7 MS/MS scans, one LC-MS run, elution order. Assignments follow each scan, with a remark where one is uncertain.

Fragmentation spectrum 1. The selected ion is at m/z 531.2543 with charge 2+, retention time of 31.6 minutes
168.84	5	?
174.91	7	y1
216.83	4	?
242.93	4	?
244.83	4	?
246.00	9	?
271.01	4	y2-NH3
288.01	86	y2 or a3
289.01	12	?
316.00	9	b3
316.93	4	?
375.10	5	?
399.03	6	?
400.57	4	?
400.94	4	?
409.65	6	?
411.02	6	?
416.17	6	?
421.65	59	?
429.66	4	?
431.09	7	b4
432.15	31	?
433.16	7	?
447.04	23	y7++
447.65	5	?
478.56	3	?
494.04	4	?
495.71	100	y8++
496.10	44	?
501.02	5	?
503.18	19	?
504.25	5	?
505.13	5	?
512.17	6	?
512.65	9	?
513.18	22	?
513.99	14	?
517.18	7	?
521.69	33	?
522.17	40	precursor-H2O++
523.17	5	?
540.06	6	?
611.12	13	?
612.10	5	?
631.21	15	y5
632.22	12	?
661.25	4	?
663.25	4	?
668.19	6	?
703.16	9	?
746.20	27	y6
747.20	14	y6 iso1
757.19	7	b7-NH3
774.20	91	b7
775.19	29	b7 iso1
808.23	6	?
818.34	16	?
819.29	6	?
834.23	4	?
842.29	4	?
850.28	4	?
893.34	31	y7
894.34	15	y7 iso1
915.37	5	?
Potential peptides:
* APFDNNDLR: probable
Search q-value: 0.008

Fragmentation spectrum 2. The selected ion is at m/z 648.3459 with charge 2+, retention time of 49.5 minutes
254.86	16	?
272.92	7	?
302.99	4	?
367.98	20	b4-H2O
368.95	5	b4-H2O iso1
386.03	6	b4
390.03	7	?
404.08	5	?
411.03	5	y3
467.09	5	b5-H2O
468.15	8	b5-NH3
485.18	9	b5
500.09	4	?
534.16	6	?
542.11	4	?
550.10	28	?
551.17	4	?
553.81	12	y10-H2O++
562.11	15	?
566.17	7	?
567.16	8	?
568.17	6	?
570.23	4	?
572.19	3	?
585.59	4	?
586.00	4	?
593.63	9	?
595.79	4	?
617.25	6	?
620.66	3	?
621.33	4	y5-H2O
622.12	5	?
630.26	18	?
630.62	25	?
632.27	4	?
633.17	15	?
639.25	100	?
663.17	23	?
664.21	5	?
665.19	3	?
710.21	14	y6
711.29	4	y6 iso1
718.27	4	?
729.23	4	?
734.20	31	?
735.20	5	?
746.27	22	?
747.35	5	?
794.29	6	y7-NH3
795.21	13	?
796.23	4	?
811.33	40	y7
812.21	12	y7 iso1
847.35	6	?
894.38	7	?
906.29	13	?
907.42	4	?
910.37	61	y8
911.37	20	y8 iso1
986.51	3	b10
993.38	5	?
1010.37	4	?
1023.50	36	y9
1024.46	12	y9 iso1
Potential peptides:
* NGTIVTADLTYK: probable
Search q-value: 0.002

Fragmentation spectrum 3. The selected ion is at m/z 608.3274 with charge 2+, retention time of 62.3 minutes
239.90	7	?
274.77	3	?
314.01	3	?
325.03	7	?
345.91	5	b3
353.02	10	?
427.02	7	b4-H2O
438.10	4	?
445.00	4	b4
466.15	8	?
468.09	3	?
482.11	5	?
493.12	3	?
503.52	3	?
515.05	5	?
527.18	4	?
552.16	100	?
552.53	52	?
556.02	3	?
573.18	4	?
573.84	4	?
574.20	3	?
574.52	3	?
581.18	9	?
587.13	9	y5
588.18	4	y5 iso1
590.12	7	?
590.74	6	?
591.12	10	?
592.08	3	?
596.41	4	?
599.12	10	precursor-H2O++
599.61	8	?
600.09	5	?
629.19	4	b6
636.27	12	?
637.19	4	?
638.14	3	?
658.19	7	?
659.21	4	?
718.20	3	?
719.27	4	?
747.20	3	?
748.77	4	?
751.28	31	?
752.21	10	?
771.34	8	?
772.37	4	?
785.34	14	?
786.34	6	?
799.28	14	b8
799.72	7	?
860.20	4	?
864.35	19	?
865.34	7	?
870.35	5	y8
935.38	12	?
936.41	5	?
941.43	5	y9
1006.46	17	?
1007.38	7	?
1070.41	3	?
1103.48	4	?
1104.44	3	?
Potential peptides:
* NC(+57.02)AVIAGLIER: possible

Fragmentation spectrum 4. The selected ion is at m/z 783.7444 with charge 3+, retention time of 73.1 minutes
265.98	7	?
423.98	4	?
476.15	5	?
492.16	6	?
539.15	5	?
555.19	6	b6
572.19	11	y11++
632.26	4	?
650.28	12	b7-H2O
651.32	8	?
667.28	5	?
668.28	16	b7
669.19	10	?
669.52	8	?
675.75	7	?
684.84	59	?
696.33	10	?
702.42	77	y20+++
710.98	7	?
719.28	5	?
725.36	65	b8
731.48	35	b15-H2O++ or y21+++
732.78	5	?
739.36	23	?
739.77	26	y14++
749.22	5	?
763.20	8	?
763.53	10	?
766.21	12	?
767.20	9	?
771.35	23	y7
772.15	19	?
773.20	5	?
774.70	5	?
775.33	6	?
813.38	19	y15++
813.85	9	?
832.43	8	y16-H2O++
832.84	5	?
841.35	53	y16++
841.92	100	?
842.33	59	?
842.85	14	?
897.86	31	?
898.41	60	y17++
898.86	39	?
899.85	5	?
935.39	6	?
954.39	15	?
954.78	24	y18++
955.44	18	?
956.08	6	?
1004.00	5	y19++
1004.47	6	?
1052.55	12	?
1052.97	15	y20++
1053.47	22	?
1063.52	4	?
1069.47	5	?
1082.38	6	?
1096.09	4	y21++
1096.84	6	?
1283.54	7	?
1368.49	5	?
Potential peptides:
* GTSPVILGFPHTGTNVPAEIADR: probable
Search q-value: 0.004

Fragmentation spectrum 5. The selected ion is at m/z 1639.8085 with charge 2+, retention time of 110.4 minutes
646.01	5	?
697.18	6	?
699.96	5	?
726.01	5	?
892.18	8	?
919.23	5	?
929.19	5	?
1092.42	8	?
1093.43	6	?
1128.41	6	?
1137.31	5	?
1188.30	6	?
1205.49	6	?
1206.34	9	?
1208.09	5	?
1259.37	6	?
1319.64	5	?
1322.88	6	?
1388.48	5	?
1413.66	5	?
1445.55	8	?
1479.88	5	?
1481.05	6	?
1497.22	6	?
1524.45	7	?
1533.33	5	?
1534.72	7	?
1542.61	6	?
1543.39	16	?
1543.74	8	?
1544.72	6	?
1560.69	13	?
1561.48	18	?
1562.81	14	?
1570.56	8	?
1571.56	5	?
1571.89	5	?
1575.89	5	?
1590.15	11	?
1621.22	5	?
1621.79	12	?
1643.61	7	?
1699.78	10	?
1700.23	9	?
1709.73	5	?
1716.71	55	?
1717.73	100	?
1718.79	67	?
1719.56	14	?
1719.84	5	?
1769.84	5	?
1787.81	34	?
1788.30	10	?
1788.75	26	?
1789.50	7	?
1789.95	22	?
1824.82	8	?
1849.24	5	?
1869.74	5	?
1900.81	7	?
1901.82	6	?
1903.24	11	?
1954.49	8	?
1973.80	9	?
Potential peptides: none found

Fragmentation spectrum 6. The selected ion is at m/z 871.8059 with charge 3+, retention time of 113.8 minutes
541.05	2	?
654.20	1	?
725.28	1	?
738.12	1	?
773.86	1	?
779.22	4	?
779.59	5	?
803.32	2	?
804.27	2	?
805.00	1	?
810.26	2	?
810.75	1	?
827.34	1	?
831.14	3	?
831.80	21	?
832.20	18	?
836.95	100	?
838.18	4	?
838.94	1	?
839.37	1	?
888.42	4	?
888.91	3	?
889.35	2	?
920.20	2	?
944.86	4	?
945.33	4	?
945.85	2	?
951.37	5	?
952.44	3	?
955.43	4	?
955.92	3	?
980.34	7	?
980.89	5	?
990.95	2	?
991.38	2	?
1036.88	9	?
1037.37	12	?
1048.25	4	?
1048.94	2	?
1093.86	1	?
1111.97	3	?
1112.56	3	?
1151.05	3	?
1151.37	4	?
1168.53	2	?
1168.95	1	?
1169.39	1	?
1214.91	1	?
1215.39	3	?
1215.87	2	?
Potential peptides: none found

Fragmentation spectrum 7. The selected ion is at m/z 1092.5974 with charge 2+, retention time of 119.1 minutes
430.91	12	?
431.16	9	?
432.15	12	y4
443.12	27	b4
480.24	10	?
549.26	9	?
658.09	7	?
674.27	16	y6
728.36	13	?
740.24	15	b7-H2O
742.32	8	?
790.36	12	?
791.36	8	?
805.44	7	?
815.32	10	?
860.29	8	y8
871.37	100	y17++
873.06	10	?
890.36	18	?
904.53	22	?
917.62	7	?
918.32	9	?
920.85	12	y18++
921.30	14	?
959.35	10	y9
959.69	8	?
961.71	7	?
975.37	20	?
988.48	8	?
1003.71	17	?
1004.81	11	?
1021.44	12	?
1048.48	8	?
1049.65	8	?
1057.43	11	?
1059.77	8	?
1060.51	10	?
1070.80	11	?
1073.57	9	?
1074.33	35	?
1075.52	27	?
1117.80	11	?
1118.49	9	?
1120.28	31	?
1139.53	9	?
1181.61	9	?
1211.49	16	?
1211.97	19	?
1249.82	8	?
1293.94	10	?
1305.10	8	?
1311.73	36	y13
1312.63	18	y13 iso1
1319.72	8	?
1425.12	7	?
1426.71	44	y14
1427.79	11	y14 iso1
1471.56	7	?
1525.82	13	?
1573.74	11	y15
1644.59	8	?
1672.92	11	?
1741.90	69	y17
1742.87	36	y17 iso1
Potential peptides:
* TIEVPAFDPAALVSVLEGLSR: confident
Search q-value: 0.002

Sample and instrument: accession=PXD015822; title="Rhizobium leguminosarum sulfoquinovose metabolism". Species of origin: Rhizobium cf. leguminosarum. Recorded for this sample: material: whole cell lysate; treatment: sulfoquinovose. For digestion, trypsin was used. Instrument and fragmentation method: LTQ Orbitrap Elite, CID. MS2 resolution: low (0.5 m/z tolerance).